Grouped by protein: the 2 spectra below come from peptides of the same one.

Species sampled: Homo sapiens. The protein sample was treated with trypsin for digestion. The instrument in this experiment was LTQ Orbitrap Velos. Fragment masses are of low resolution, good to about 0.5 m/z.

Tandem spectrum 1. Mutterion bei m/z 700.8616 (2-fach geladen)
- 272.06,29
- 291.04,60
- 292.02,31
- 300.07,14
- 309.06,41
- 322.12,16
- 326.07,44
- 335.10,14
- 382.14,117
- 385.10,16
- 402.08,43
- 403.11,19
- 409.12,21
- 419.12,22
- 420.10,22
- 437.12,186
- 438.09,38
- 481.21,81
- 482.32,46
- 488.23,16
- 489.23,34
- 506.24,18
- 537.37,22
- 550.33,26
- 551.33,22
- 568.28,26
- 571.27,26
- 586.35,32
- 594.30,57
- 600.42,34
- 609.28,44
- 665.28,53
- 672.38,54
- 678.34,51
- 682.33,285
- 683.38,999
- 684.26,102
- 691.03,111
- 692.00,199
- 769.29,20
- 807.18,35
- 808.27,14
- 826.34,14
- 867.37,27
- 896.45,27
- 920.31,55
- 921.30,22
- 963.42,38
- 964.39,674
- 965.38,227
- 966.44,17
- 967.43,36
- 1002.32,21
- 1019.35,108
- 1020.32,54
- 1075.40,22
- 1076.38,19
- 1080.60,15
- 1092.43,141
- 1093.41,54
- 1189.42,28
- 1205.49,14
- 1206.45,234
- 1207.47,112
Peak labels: 382.14 y4 | 481.21 y5 | 594.30 y6 | 867.37 y8 | 964.39 y9 | 1092.43 y10 | 1206.45 y11 | 672.38 y12++ | 309.06 b3 | 437.12 b4 | 807.18 b7 | 920.31 b8 | 1019.35 b9 | 1075.40 y10-NH3 | 1189.42 y11-NH3 | 291.04 b3-H2O | 419.12 b4-H2O | 1002.32 b9-NH3 | 409.12 a4 | 692.00 parent-H2O++ | 438.09 b4 iso1 | 808.27 b7 iso1 | 921.30 b8 iso1 | 965.38 y9 iso1 | 1020.32 b9 iso1 | 1093.41 y10 iso1 | 1207.47 y11 iso1
Putative IDs:
1. GHNQPC(+57.02)LLVGSGR(+6.02) | 99%

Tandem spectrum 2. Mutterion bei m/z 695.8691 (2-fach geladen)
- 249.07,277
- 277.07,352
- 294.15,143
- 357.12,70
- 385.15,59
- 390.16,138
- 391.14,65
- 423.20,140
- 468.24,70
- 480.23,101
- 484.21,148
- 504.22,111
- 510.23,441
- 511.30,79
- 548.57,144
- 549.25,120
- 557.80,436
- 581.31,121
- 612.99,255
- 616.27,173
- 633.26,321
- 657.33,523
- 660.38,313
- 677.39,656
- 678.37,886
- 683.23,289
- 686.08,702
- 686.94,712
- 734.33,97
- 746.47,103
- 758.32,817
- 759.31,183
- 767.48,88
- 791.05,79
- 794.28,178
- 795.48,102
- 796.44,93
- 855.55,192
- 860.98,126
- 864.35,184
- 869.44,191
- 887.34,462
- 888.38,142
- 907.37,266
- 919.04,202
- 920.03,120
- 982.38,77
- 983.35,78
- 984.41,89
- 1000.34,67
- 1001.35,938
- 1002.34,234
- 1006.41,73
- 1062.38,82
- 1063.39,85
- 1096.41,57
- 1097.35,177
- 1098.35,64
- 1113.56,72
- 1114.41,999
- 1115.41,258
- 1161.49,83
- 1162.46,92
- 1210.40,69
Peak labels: 294.15 y2 | 423.20 y3 | 510.23 y4 | 657.33 y5 | 758.32 y6 | 887.34 y7 | 1001.35 y8 | 1114.41 y9 | 557.80 y9++ | 277.07 b2 | 390.16 b3 | 504.22 b4 | 633.26 b5 | 734.33 b6 | 1097.35 b9 | 1210.40 b10 | 983.35 y8-H2O | 984.41 y8-NH3 | 1096.41 y9-H2O | 616.27 b5-NH3 | 864.35 b7-NH3 | 249.07 a2 | 686.94 parent-H2O++ | 511.30 y4 iso1 | 759.31 y6 iso1 | 888.38 y7 iso1 | 1002.34 y8 iso1 | 1098.35 b9 iso1 | 1115.41 y9 iso1
Putative IDs:
1. LYLNETFSELR(+6.02) | 99%

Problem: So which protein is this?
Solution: Multifunctional protein CAD (CAD, P27708).